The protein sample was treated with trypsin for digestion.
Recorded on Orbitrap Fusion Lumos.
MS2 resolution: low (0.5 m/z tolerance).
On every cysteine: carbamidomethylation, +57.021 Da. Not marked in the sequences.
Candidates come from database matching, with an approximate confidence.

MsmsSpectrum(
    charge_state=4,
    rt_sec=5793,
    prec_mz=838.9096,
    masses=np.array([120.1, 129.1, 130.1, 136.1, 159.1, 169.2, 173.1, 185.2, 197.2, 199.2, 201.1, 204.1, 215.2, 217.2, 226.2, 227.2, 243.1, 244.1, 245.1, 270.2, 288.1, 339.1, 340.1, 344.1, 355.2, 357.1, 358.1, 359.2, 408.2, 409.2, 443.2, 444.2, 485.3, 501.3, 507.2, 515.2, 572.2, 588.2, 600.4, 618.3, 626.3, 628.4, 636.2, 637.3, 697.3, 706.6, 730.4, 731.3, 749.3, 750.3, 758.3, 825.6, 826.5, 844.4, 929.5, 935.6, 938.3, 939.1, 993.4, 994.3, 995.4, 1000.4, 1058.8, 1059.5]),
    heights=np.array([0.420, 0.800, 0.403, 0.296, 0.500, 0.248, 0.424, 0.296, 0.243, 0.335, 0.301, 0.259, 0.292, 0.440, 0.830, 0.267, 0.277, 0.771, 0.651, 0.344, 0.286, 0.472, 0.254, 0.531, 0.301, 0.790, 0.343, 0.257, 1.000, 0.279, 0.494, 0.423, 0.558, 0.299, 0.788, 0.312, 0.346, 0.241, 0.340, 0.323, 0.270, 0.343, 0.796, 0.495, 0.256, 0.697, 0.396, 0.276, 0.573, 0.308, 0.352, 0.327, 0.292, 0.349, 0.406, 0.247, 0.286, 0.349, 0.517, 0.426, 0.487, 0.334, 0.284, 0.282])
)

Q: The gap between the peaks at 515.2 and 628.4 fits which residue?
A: A gap of 113.2 fits leucine or isoleucine (L/I), residue mass 113.1.

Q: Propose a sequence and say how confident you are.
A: DKLSAITDWSAENVHHAIQATADELEVGM(+15.99)GK
ID confidence: 0.99

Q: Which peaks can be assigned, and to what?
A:
y(2) +GK 204.1
y(4) +GM(+15.99) 408.2
y(5) +V 507.2
y(6) +E 636.2
y(7) +L 749.3
y(9) +DE 993.4
b(2) +DK 244.1
b(3) +L 357.1
b(5) +SA 515.2
b(6) +I 628.4
b(8) +TD 844.4
b(17)^2 938.3
b(17)^3 626.3
b(19)^2 +IQ 1059.5
b(3)-H2O 339.1
imm(W) 159.1
y(4)+i 409.2
y(7)+i 750.3

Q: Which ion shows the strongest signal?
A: The identity of the m/z 408.2 peak is y(4): the last 4 residues (GMGK), charge 1+.